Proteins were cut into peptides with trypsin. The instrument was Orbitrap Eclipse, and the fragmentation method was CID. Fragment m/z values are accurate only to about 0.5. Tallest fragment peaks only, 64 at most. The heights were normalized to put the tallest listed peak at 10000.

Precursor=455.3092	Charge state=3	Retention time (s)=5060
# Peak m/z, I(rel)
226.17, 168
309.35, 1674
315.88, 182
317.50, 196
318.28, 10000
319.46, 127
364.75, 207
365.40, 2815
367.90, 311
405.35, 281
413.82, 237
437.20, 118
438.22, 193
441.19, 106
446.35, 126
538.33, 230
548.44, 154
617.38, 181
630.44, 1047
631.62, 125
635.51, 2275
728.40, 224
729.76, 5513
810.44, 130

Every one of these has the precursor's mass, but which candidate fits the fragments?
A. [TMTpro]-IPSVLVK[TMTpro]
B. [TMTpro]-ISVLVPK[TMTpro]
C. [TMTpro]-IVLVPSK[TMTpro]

Select C ([TMTpro]-IVLVPSK[TMTpro]). b and y ions that find a matching peak: 1 for A, 2 for B and 7 for C.

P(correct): 98%
Ion assignments: 309.35 (y3-H2O++); 318.28 (y3++); 365.40 (b4++); 367.90 (y4++); 413.82 (b5++); 538.33 (y2); 630.44 (b3); 631.62 (b3 isotope); 635.51 (y3); 729.76 (b4)